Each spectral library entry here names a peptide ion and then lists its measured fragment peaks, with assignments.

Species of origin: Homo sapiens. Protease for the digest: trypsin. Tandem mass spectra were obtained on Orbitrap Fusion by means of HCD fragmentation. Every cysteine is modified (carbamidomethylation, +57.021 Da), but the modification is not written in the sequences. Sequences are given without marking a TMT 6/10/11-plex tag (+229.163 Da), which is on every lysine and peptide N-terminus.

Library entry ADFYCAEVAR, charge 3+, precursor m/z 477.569
120.0807	36	immonium F
133.0428	27	immonium C(cam)
136.0755	100	immonium Y
158.0928	8	y1-NH3
169.0970	19	?
175.1186	35	y1
197.0918	12	?
201.0880	7	internal-AE
204.0803	6	?
226.2702	15	?
229.1289	8	y2-NH3
230.1698	38	cleaved tag
246.1567	8	y2
248.1817	15	?
257.1714	14	?
257.6724	23	?
301.2068	5	b1
326.1351	8	?
330.1092	6	?
345.2234	15	y3
351.7297	9	?
361.1184	7	internal-CAE
376.2750	44	?
414.7711	7	?
416.2337	80	b2
428.7670	14	?
464.3125	9	?
474.2669	21	y4
505.2546	20	?
513.3354	15	?
514.3361	19	?
535.3046	16	a3
545.3039	34	y5
563.3020	51	b3
698.3649	10	?
699.3788	5	?
705.3323	19	y6
706.3446	6	?
726.3687	12	b4
797.5072	5	?
ID confidence: 99%

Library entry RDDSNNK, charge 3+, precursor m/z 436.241
157.1245	10	?
175.1182	8	?
193.6388	8	b1^2
202.6434	7	?
215.1609	19	?
226.2570	9	?
226.2859	7	?
230.1403	7	?
230.1694	100	cleaved tag
248.1808	20	?
251.1507	19	b2^2
257.1707	10	?
260.1573	8	?
272.1903	7	?
272.6733	33	?
308.6653	76	b3^2
313.2433	12	?
376.2745	37	y1
430.5643	9	precursor-NH3^3
466.2229	8	b6^2
466.7173	23	?
473.2925	7	y2-NH3
475.2294	16	?
484.2684	7	b2-NH3
490.3195	20	y2
498.3047	7	?
507.3047	13	?
507.8131	6	?
513.3336	8	?
539.2817	10	?
566.7863	8	?
567.2845	11	?
574.7928	9	?
575.2959	33	?
599.2946	23	b3-NH3
604.3552	6	y3
616.3230	11	b3
686.3310	10	b4-NH3
691.3906	23	y4
949.4465	8	?
ID confidence: 99%

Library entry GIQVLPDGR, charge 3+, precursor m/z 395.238
120.0803	55	?
158.0918	17	y1-NH3
173.0909	8	?
175.1186	24	y1
183.1486	10	?
186.6439	11	?
201.0866	11	?
222.6134	12	y4^2
226.2706	25	?
230.1694	80	cleaved tag
232.1396	90	y2
257.1699	23	?
280.2189	10	?
287.1908	8	b1
315.2583	20	?
323.7348	17	?
337.7325	19	?
343.2533	71	?
347.1641	11	y3
376.2745	33	?
380.7564	71	?
390.2093	26	?
400.2742	47	b2
417.3028	19	?
444.2191	60	y4
454.2892	40	?
456.3374	27	?
468.2896	10	?
472.2949	18	?
487.3049	9	?
500.3392	15	a3
503.2909	15	?
513.3322	15	?
528.3325	100	b3
538.3127	8	?
584.3271	10	?
585.3790	35	?
599.4061	14	a4
600.3292	13	?
627.4015	29	b4
ID confidence: 99%

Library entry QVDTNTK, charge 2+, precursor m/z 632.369
173.1483	8	?
175.1174	8	?
175.1552	5	?
176.1581	8	?
188.1593	10	?
226.2516	4	?
226.2838	9	?
230.1696	100	cleaved tag
247.1953	5	?
248.1783	13	?
288.2014	4	?
330.2314	14	a1
358.2273	37	b1
376.2753	23	y1
429.3000	5	a2
433.2936	6	?
457.2963	13	b2
459.3075	5	y2-H2O
477.3177	9	y2
517.8022	4	?
572.3231	33	b3
573.3175	4	?
591.3700	9	y3
600.3701	5	?
610.3462	6	?
614.3515	4	?
623.3577	7	precursor-H2O^2
623.8496	5	precursor-NH3^2
673.3622	6	b4
692.4142	26	y4
787.4157	10	b5
807.4318	17	y5
888.4496	7	b6
906.4988	19	y6
1034.5475	8	?
1088.5649	6	?
1089.5857	9	?
1090.5652	6	?
1105.5981	14	?
1106.6058	41	?
ID confidence: 99%